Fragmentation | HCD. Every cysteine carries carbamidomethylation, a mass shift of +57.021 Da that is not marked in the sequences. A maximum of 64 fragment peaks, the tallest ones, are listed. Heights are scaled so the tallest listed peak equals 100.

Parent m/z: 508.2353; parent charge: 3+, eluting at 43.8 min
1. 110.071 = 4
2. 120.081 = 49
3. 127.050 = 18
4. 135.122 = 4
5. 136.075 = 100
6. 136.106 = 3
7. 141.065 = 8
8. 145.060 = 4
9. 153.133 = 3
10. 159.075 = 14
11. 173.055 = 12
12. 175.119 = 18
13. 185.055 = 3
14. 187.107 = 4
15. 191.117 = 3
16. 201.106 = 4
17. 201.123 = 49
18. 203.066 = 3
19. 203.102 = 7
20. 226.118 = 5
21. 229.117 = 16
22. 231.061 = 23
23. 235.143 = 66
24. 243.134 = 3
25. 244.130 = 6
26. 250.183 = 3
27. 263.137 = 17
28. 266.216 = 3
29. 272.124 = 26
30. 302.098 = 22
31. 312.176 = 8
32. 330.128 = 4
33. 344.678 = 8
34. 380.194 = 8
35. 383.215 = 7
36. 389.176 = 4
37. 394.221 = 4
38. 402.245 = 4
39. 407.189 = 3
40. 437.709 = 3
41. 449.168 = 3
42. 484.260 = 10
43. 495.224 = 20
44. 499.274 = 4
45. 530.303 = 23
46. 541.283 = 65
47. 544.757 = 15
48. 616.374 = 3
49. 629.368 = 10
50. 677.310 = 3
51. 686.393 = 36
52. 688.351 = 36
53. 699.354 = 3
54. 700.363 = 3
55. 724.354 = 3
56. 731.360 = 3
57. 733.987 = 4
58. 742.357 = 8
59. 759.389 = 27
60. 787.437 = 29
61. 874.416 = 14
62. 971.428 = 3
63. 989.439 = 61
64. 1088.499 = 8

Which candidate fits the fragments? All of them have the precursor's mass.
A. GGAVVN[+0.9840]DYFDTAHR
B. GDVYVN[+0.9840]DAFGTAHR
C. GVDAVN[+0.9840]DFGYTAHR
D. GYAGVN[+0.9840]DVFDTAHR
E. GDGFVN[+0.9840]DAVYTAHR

B, which is GDVYVN[+0.9840]DAFGTAHR. Matching the b and y ions to the spectrum gives 4 for A, 17 for B, 5 for C, 4 for D and 5 for E.

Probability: 99%
Peak assignments: {"110.07": "immonium H", "120.08": "immonium F", "136.08": "immonium Y", "141.07": "int GT-H2O", "145.06": "a2", "159.08": "int GT", "173.06": "b2", "175.12": "y1", "203.07": "int N[+0.9840]D-CO", "231.06": "int N[+0.9840]D", "235.14": "int VY-CO", "244.13": "a3", "263.14": "int VY", "272.12": "b3", "302.10": "int N[+0.9840]DA", "312.18": "y2", "330.13": "int VN[+0.9840]D", "344.68": "y6 2+", "380.19": "y7 2+", "383.22": "y3", "437.71": "y8 2+", "449.17": "int N[+0.9840]DAF", "484.26": "y4", "495.22": "y9 2+", "541.28": "y5", "544.76": "y10 2+", "688.35": "y6", "742.36": "y7-NH3", "759.39": "y7", "874.42": "y8", "971.43": "y9-H2O", "989.44": "y9", "1088.50": "y10"}